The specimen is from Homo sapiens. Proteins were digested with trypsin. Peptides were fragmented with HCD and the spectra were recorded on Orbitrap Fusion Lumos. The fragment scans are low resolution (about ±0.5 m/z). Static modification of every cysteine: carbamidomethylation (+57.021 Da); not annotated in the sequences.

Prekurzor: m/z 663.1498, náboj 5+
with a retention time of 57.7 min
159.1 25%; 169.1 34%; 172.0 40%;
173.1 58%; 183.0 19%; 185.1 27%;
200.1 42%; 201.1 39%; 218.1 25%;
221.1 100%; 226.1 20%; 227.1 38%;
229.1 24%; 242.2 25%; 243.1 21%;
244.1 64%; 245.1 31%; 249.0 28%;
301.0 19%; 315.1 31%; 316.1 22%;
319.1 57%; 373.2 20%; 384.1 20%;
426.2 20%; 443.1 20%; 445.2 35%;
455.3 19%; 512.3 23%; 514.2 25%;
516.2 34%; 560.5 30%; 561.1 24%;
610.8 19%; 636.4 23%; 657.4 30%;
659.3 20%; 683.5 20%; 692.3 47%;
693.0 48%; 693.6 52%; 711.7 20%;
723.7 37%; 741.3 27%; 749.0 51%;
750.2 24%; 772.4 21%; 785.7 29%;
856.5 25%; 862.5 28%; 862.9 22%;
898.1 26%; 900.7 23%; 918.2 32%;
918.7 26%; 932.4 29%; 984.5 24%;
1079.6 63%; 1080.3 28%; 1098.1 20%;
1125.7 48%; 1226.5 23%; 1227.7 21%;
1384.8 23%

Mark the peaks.
172.0 → b2
226.1 → y2-H2O
227.1 → y2-NH3
244.1 → y2
301.0 → b3-H2O
315.1 → y3
319.1 → b3
426.2 → y4-NH3
443.1 → y4
445.2 → b8++
514.2 → y5
692.3 → y13++
749.0 → y14++
856.5 → y8
862.5 → y16++
898.1 → y17++
918.2 → y26+++
984.5 → y9
1098.1 → y21++

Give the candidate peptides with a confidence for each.
NGFIQSLKDDPSQSANLLAEAKKLNDAQAPK (confidence 0.99)

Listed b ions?
b2, b3 and b8.

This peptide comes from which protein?
Immunoglobulin G-binding protein A (spa, P38507, Staphylococcus aureus), residues 239 to 269.

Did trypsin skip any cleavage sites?
The missed-cleavage count is 3, with no cut after K8, K22 and K23.